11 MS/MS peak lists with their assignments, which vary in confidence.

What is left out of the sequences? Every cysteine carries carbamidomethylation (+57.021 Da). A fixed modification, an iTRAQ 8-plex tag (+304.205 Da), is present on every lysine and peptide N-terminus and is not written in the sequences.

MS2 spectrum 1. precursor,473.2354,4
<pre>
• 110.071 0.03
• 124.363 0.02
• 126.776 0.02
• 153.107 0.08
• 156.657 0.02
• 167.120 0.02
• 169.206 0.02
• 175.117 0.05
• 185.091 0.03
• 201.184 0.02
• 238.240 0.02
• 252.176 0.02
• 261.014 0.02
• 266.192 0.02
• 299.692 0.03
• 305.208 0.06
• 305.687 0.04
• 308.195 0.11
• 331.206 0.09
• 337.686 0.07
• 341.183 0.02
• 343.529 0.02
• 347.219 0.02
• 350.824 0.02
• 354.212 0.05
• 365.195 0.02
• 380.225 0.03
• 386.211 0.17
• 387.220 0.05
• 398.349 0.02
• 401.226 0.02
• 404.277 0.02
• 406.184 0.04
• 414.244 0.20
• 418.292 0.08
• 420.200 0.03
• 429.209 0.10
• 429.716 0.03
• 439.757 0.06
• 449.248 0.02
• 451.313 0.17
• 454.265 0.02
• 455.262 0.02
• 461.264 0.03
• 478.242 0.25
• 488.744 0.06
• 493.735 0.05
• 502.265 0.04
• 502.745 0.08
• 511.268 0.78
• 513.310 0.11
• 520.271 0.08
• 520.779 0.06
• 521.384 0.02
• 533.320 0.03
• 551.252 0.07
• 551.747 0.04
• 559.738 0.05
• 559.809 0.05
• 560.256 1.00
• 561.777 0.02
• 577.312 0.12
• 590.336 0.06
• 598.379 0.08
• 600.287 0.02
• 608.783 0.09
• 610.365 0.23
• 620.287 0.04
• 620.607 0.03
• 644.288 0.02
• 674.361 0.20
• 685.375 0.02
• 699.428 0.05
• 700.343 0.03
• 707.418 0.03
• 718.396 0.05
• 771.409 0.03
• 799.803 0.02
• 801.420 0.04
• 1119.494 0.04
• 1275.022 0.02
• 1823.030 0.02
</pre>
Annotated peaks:
y(1): 175.117
intact tag: 305.208
y(6)-CH4SO²⁺: 305.687
b(3)-H3PO4²⁺: 308.195
y(3): 331.206
y(6)²⁺: 337.686
y(7)-CH4SO²⁺: 354.212
b(5)-H3PO4²⁺: 380.225
y(7)²⁺: 386.211
y(4)-CH4SO: 414.244
b(5)-H2O²⁺: 420.200
b(5)²⁺: 429.209
y(4): 478.242
b(6)-H2O²⁺: 493.735
b(6)²⁺: 502.745
b(7)-H3PO4²⁺: 511.268
y(5)-CH4SO: 513.310
b(7)-H2O²⁺: 551.252
b(7)-NH3²⁺: 551.747
b(7)²⁺: 560.256
y(5): 577.312
b(8)²⁺: 608.783
y(6)-CH4SO: 610.365
y(6): 674.361
a(3): 685.375
y(7)-CH4SO: 707.418
y(7): 771.409
b(7): 1119.494
Proposed peptides:
1) RAT[+79.9663]GSFDPPVM[+15.9949]GVR - 85%
2) RATGS[+79.9663]FDPPVM[+15.9949]GVR - 15%
Elemental formula: C71[13C]7H129N23[15N]O26PS | Matched intensity: 68% | Backbone bonds with an ion: 8 of 13 | Protein match: ubiquitinyl hydrolase 1 (PHATRDRAFT_42571, B7FNS9) | Stretches of unproven order: R1-S5, G12-V13

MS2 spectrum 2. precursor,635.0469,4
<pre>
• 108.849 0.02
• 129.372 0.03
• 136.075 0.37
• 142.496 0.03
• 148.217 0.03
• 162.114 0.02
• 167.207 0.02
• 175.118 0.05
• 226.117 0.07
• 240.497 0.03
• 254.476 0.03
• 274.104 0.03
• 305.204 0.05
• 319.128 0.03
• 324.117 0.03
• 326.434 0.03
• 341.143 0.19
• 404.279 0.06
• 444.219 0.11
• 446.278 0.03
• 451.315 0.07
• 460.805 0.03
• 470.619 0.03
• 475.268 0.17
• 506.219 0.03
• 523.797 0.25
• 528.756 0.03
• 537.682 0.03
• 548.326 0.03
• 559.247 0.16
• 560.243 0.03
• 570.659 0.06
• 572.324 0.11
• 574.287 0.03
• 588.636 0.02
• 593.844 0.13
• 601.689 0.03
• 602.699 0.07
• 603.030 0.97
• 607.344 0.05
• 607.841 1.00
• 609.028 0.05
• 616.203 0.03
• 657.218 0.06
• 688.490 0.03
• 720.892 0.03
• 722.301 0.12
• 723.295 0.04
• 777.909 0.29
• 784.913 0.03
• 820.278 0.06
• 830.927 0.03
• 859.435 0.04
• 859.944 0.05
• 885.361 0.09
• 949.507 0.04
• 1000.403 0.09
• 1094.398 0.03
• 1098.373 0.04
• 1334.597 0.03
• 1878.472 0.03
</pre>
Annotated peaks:
Y immonium: 136.075
y(1): 175.118
int(PQ): 226.117
int(PQD): 341.143
b(1): 404.279
y(4)-H3PO4: 444.219
b(5)²⁺: 475.268
b(6)²⁺: 523.797
y(5)-H3PO4: 559.247
b(7)²⁺: 572.324
b(8)²⁺: 607.841
y(5): 657.218
y(6)-H3PO4: 722.301
b(11)²⁺: 777.909
y(6): 820.278
b(12)²⁺: 859.435
b(12)²⁺ M+1: 859.944
y(7)-H3PO4: 885.361
y(8)-H3PO4: 1000.403
y(8): 1098.373
Proposed peptides:
1) VYRPEPPAPQDYYDES[+79.9663]AR - 99%
Elemental formula: C103[13C]7H162N28[15N]O38P | Matched intensity: 58% | Backbone bonds with an ion: 10 of 17 | Protein match: Transmembrane protein (PHATRDRAFT_50503, B7GEA8) | Stretches of unproven order: Y2-E5, P9-Q10, D14-A17

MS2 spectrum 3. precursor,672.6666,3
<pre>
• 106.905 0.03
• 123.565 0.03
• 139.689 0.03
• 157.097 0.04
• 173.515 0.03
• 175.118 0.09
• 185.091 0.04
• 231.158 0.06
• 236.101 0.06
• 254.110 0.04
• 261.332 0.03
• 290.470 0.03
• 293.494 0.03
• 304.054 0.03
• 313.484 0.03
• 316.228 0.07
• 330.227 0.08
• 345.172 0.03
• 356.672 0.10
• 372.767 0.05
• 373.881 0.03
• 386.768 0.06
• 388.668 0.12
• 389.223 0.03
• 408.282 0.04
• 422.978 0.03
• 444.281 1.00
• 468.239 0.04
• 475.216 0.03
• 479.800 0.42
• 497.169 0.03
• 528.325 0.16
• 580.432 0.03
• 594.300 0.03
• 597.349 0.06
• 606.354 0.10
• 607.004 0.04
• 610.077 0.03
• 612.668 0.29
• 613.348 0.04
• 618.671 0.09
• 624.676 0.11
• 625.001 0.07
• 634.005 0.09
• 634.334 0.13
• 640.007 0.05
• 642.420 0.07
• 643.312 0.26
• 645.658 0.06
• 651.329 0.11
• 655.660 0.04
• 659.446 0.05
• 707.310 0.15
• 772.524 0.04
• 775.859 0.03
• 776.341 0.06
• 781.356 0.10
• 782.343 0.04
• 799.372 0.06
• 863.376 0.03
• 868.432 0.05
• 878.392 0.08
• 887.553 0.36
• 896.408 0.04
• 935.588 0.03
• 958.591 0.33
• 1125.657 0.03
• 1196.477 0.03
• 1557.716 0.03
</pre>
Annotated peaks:
int(PS-CO): 157.097
y(1): 175.118
int(PS): 185.091
b(1)²⁺: 231.158
b(3)²⁺: 330.227
b(4)²⁺: 386.768
y(7)-H3PO4²⁺: 388.668
b(5)²⁺: 444.281
b(6)²⁺: 479.800
b(7)²⁺: 528.325
b(9)-H3PO4²⁺: 606.354
precursor-H3PO4³⁺: 640.007
b(3)-NH3: 642.420
y(6)-CH4SO: 643.312
precursor-CH4SO³⁺: 651.329
b(3): 659.446
y(6): 707.310
b(4): 772.524
b(5): 887.553
b(6): 958.591
b(8)-NH3: 1125.657
Proposed peptides:
1) RVVIDAPSS[+79.9663]PSNSM[+15.9949]R - 98%
Elemental formula: C73[13C]7H139N25[15N]O30PS | Matched intensity: 59% | Backbone bonds with an ion: 8 of 14 | Protein match: Myosin B (C6JVY4) | Stretches of unproven order: S8-S9, P10-M14

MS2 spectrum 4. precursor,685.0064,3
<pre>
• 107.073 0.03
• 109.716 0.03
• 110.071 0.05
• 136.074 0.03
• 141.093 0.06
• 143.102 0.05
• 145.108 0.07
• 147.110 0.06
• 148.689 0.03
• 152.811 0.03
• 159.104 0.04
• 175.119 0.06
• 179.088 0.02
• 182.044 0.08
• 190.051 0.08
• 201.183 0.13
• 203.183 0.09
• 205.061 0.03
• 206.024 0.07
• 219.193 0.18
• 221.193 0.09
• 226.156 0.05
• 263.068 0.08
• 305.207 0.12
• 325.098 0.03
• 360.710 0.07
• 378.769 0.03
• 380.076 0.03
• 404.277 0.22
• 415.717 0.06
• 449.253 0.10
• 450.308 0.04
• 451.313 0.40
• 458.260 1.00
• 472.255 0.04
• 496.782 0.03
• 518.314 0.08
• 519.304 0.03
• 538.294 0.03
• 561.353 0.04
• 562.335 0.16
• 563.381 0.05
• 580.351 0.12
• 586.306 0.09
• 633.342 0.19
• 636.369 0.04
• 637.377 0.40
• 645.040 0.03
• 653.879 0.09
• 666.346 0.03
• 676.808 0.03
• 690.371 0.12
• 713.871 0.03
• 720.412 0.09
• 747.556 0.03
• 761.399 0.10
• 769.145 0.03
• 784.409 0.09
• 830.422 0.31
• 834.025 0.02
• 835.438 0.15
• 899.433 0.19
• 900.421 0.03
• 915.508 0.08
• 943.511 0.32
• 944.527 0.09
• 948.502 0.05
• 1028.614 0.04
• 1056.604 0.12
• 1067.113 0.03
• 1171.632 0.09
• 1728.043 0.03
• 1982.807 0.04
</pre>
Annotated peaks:
y(1)²⁺: 226.156
intact tag: 305.207
b(1): 404.277
y(1): 451.313
b(2): 518.314
y(2)-H2O: 562.335
y(2): 580.351
b(3): 633.342
y(3): 637.377
b(4): 690.371
y(4)-CH4SO: 720.412
b(5): 761.399
y(4): 784.409
b(6)-H3PO4: 830.422
y(5)-CH4SO: 835.438
y(5): 899.433
b(7)-H3PO4: 943.511
Proposed peptides:
1) VNDGAS[+79.9663]LLDM[+15.9949]GEK - 99%
Elemental formula: C69[13C]14H142N21[15N]2O32PS | Matched intensity: 44% | Backbone bonds with an ion: 10 of 12 | Protein match: Uncharacterized protein (PTTT1_LOCUS11819, A0A8J9S1M2) | Stretches of unproven order: S6-L8

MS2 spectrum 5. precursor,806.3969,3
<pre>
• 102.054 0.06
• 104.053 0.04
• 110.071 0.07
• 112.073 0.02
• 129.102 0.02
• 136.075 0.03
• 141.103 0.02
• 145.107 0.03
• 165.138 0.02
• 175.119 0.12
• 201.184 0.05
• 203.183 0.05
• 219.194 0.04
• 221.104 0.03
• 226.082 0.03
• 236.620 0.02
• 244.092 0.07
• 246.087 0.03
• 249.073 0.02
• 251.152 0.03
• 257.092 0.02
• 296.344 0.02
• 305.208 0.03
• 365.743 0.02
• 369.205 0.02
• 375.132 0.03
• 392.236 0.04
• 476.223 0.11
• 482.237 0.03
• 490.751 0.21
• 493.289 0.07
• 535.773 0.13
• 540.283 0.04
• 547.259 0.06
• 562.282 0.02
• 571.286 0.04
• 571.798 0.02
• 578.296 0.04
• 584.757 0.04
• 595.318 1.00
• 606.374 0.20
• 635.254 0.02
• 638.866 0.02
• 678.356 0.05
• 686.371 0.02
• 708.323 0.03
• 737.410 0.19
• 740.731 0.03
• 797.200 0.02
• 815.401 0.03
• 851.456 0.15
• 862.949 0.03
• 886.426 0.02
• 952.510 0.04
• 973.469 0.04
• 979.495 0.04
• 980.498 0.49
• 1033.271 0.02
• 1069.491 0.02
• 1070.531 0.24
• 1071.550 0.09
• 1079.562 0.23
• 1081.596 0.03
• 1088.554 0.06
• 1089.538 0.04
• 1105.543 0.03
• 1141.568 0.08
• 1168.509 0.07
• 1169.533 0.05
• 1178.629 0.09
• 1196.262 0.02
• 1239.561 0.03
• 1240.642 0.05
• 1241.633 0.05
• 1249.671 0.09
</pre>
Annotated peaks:
E immonium: 102.054
M immonium: 104.053
H immonium: 110.071
y(1): 175.119
int(NE-H2O): 226.082
int(NE): 244.092
int(MNE): 375.132
b(2): 493.289
y(10)-H3PO4²⁺: 535.773
y(11)-H3PO4²⁺: 571.286
y(5)-NH3: 578.296
y(10)²⁺: 584.757
y(5): 595.318
b(3): 606.374
y(6)-H3PO4: 678.356
b(4): 737.410
y(7)-H3PO4: 815.401
b(5): 851.456
b(14)-H3PO4²⁺: 862.949
y(9)-H3PO4: 973.469
b(6): 980.498
y(10)-H3PO4: 1070.531
b(7): 1079.562
y(11)-H3PO4: 1141.568
y(10): 1168.509
b(8): 1178.629
y(11): 1239.561
y(12)-H3PO4: 1240.642
b(9): 1249.671
Proposed peptides:
1) STLMNEVVAPASHT[+79.9663]PPPER - 90%
2) STLMNEVVAPAS[+79.9663]HTPPPER - 10%
Elemental formula: C94[13C]7H166N28[15N]O35PS | Matched intensity: 69% | Backbone bonds with an ion: 10 of 18 | Protein match: Uncharacterized protein (PHATRDRAFT_48657, B7G810) | Stretches of unproven order: S1-T2, P10-T14, P15-E18

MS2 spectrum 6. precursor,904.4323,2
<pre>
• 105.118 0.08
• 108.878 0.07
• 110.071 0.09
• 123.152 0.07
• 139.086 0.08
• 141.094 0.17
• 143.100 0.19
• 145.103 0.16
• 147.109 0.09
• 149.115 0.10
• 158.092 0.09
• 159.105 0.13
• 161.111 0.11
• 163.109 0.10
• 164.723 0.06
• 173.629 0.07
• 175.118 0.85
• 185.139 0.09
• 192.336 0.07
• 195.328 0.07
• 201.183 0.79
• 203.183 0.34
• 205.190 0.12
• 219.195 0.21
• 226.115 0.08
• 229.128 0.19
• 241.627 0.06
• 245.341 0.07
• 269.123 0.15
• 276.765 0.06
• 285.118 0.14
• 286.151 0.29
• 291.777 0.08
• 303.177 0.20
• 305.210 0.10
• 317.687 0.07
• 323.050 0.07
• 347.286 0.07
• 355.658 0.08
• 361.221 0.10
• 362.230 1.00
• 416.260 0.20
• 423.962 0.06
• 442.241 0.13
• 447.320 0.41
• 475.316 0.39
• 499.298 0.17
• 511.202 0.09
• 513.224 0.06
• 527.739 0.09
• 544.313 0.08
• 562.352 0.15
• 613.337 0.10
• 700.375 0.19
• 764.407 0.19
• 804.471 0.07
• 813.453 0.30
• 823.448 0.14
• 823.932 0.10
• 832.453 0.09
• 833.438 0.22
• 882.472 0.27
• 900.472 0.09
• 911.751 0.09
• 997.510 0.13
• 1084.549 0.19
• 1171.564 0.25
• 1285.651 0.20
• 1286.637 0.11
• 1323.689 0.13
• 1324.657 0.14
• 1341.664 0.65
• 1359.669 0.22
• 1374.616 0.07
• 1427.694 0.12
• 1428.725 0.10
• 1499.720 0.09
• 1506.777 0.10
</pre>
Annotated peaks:
y(1)-NH3: 158.092
y(1): 175.118
y(2)-NH3: 286.151
y(2): 303.177
intact tag: 305.210
b(1): 362.230
y(3): 416.260
a(2): 447.320
b(2): 475.316
y(4)-CH4SO: 499.298
b(3): 562.352
y(5)-CH4SO: 613.337
y(6)-CH4SO: 700.375
b(5): 764.407
y(7)-CH4SO: 813.453
Proposed peptides:
1) GLSSDS[+79.9663]LSNM[+15.9949]IQR - 80%
2) GLSSDSLS[+79.9663]NM[+15.9949]IQR - 15%
Protein match: Uncharacterized protein (PHATRDRAFT_bd1686, B7S450)

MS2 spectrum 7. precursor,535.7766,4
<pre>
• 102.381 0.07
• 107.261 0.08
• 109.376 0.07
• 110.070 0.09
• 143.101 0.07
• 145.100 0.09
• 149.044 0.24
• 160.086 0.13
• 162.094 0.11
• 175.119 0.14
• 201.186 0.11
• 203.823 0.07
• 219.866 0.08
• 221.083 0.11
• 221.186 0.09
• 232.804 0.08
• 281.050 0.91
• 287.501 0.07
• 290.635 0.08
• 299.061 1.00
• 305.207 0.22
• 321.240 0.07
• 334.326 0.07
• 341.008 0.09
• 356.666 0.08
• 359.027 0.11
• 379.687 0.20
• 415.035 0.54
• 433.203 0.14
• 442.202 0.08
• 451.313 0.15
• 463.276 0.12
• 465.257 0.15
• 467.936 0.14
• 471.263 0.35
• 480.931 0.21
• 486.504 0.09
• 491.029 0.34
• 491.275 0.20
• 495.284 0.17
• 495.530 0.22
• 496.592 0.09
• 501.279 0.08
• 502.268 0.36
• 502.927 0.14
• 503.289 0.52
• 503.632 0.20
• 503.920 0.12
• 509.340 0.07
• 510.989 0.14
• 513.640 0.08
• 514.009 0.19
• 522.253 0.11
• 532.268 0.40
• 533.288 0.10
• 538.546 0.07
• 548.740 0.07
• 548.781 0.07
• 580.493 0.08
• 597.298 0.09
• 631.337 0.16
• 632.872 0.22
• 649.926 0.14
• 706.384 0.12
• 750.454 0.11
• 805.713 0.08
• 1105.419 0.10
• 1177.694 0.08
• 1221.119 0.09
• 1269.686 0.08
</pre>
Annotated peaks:
y(1): 175.119
y(3): 433.203
b(2): 463.276
y(4): 532.268
y(5): 631.337
b(7)-H3PO4²⁺: 632.872
b(8)-H3PO4²⁺: 706.384
Proposed peptides:
1) ASVSKS[+79.9663]NM[+15.9949]VVEER - 50%
2) ASVS[+79.9663]KSNM[+15.9949]VVEER - 35%
Protein match: ADP,ATP carrier protein (PTTT1_LOCUS27470, A0A8J9S6X2)

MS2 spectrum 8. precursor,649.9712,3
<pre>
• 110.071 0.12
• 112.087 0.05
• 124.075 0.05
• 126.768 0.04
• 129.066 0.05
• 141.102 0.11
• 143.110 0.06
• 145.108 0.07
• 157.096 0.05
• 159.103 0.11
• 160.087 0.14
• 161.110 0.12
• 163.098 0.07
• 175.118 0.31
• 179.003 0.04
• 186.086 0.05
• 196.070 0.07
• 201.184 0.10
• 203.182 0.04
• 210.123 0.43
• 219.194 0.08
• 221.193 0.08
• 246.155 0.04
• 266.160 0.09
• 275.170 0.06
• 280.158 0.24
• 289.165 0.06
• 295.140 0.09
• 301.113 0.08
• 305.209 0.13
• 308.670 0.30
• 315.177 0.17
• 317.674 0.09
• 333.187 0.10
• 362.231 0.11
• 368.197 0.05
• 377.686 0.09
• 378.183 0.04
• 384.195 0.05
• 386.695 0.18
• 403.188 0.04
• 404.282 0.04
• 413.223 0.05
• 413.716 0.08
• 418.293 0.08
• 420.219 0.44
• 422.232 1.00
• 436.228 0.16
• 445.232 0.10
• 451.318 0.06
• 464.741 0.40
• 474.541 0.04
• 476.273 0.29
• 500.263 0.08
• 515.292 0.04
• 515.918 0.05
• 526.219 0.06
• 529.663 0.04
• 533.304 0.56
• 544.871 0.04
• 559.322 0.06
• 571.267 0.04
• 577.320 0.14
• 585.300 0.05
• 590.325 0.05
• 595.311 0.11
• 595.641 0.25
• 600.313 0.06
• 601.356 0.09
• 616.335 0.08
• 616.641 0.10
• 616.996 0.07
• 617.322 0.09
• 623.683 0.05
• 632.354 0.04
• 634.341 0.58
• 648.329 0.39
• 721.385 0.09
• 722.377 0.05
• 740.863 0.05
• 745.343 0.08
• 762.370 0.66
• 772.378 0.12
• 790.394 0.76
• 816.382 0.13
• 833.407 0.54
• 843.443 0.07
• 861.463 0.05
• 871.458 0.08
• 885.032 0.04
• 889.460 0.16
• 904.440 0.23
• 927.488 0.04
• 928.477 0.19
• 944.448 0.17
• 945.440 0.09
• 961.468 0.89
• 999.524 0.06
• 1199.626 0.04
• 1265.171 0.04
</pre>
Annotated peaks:
R-NH3 immonium: 112.087
int(GA): 129.066
int(VG): 157.096
y(1): 175.118
int(AN): 186.086
y(2): 246.155
int(AND): 301.113
intact tag: 305.209
y(3)-H2O: 315.177
y(3): 333.187
b(1): 362.231
y(4)-NH3: 403.188
y(4): 420.219
b(2): 476.273
y(5)-H2O: 515.292
y(5): 533.304
b(3)-H2O: 559.322
b(3): 577.320
b(4)-H2O: 616.335
precursor-H3PO4³⁺: 617.322
b(4): 634.341
y(6): 648.329
b(5): 721.385
y(7)-NH3: 745.343
y(7): 762.370
b(6)-H3PO4: 790.394
y(8)-NH3: 816.382
y(8): 833.407
b(7)-H3PO4: 889.460
y(9): 904.440
y(10)-NH3: 944.448
y(10): 961.468
Proposed peptides:
1) GNTGSS[+79.9663]VGAANDLSSAR - 75%
2) GNTGS[+79.9663]SVGAANDLSSAR - 25%
Protein match: Uncharacterized protein (PHATRDRAFT_42689, B7FP70)

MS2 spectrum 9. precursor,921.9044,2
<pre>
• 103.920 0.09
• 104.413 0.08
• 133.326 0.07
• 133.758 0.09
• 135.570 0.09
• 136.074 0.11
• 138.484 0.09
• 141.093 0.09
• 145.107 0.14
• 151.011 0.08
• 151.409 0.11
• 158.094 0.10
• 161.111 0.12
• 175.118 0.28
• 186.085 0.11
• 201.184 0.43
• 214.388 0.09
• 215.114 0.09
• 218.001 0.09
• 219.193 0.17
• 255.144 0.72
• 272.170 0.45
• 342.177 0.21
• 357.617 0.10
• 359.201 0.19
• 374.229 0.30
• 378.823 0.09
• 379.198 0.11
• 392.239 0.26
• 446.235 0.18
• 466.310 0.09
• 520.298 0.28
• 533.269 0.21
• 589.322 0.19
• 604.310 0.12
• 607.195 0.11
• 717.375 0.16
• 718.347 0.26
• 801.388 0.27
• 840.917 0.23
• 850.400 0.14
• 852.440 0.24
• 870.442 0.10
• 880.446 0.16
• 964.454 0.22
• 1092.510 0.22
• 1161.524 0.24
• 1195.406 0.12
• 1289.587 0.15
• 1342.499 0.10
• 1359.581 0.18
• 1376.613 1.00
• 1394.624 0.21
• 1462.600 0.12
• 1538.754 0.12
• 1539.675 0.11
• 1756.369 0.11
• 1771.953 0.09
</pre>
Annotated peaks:
Y immonium: 136.074
y(1)-NH3: 158.094
y(1): 175.118
y(2)-NH3: 255.144
y(2): 272.170
y(3)-NH3: 342.177
y(3): 359.201
b(1): 392.239
y(4): 446.235
b(2): 520.298
y(5): 533.269
b(3)-H3PO4: 589.322
y(6): 604.310
b(4)-H3PO4: 717.375
y(7): 718.347
b(5)-H3PO4: 880.446
Proposed peptides:
1) SQS[+79.9663]QYM[+15.9949]NASSSPR - 99%
Elemental formula: C64[13C]7H116N22[15N]O30PS | Matched intensity: 36% | Backbone bonds with an ion: 9 of 12 | Protein match: Uncharacterized protein (PTTT1_LOCUS5528, A0A8J9T5W5) | Stretches of unproven order: S3-M6

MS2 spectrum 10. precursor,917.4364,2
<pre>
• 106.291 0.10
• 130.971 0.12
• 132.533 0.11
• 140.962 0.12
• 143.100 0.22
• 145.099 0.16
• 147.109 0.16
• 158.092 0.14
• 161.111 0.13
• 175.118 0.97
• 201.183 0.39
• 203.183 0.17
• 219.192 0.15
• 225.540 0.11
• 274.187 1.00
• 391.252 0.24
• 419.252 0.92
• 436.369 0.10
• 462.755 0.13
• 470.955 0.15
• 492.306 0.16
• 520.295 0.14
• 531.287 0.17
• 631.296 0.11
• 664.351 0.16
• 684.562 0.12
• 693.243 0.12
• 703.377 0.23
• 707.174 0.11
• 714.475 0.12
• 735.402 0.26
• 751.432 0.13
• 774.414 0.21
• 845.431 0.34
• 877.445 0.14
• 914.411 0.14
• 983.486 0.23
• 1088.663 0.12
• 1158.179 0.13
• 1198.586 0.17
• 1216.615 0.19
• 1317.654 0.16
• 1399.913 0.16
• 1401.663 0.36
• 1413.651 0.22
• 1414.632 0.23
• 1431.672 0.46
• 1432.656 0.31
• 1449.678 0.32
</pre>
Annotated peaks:
y(1)-NH3: 158.092
y(1): 175.118
y(2): 274.187
b(1): 419.252
a(2): 492.306
b(2): 520.295
y(5): 531.287
b(4): 664.351
y(7): 703.377
b(5): 735.402
y(8): 774.414
y(9): 845.431
y(14)-H3PO4: 1216.615
y(15)-H3PO4: 1317.654
b(13)-H2O: 1413.651
b(13)-NH3: 1414.632
Proposed peptides:
1) NTSGASS[+79.9663]AAATGAEVR - 60%
2) NTSGAS[+79.9663]SAAATGAEVR - 35%
Protein match: CUE domain-containing protein (PTTT1_LOCUS3880, A0A8J9RYQ3)

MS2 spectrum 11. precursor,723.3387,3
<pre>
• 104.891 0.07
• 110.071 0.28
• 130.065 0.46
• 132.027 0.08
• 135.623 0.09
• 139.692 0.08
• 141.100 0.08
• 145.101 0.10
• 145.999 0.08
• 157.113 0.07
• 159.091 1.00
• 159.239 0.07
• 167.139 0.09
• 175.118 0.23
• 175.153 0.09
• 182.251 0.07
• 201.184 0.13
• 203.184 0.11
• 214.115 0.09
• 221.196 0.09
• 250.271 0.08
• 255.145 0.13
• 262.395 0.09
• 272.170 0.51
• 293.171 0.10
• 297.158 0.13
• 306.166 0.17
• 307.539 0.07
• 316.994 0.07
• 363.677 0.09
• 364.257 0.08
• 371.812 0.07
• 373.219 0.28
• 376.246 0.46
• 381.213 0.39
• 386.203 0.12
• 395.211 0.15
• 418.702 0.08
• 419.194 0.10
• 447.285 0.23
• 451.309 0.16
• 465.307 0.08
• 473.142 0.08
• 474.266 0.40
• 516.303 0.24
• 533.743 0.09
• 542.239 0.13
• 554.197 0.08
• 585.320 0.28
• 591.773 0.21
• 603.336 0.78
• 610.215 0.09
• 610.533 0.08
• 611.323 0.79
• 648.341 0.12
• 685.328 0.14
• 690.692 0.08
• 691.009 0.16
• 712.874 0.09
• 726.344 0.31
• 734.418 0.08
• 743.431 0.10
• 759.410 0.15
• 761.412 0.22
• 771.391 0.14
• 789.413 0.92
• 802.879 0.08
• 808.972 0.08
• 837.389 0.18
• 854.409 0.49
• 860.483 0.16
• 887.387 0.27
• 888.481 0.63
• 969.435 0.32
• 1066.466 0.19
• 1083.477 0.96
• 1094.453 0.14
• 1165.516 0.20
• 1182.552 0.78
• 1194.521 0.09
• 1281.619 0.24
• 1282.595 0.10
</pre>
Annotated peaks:
H immonium: 110.071
W immonium: 159.091
y(1): 175.118
y(2)-NH3: 255.145
y(2): 272.170
y(5)-H2O²⁺: 297.158
y(5)²⁺: 306.166
y(6)²⁺: 363.677
y(3): 373.219
b(1): 376.246
y(7)-H2O²⁺: 418.702
y(7)-NH3²⁺: 419.194
b(2): 447.285
y(4): 474.266
b(3)-H3PO4: 516.303
y(9)²⁺: 542.239
y(10)²⁺: 591.773
b(4)-H3PO4: 603.336
y(5): 611.323
precursor-H3PO4³⁺: 690.692
y(6): 726.344
b(5)-H3PO4: 789.413
y(7)-NH3: 837.389
y(7): 854.409
b(5): 887.387
b(6)-H3PO4: 888.481
y(8): 969.435
y(9)-NH3: 1066.466
y(9): 1083.477
y(10)-NH3: 1165.516
y(10): 1182.552
y(11): 1281.619
Proposed peptides:
1) AAS[+79.9663]SWVVNDQDHTTPR - 75%
2) AASS[+79.9663]WVVNDQDHTTPR - 25%
Protein match: PH domain-containing protein (PHATRDRAFT_44591, B7FUL4)

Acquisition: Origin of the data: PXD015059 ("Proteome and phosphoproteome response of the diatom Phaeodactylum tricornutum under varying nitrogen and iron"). The analysed material came from Phaeodactylum tricornutum. Proteolysis was carried out with trypsin. What were the spectra measured on? LTQ Orbitrap Velos.